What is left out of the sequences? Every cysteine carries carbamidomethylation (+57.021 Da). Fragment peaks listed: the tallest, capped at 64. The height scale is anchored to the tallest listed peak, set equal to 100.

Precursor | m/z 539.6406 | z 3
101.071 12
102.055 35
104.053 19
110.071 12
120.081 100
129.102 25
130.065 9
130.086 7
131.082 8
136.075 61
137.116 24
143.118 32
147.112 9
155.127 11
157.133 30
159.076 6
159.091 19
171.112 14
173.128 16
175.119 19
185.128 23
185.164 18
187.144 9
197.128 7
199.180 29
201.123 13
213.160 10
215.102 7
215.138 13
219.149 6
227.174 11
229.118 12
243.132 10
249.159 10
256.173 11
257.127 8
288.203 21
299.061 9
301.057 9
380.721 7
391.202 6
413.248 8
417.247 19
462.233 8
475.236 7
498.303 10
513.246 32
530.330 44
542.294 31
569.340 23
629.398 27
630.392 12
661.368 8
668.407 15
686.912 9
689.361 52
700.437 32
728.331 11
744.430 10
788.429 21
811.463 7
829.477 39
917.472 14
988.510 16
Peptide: (ac)-KGGKEFVEAVLELR
Match confidence: good, 90%
Other possibilities: KGGK(ac)EFVEAVLELR, speculative, 10%
The fragments leave the site open.
Theoretical neutral mass: 1615.8934 Da; Precursor mass error: +4.1 ppm; Intensity explained: 53%; Bond coverage: 11 of 13; Protein's organism: Homo sapiens; Residues the ladder does not order: G2-K4
Peak labels (first sequence): {"102.055": "immonium E", "120.081": "immonium F", "143.118": "a1", "171.112": "b1", "175.119": "y1", "185.164": "int. VL-CO", "201.123": "int. VE-CO", "213.160": "int. VL", "215.138": "int. LE-CO", "229.118": "int. VE", "243.132": "int. LE", "288.203": "y2", "413.248": "b4", "417.247": "y3", "462.233": "int. GKEF", "530.330": "y4", "542.294": "b5", "629.398": "y5", "661.368": "a6", "689.361": "b6", "700.437": "y6", "788.429": "b7", "811.463": "y7-H2O", "829.477": "y7", "917.472": "b8", "988.510": "b9"}

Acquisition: The sample was obtained from Homo sapiens. Sample details: material: prostate tissue (FFPE radical prostatectomy); extract: whole cell protein extract, SAX fractionated; method: Super-SILAC spike-in reference, Q Exactive. The proteins were cleaved with trypsin. Fragmentation was carried out by HCD.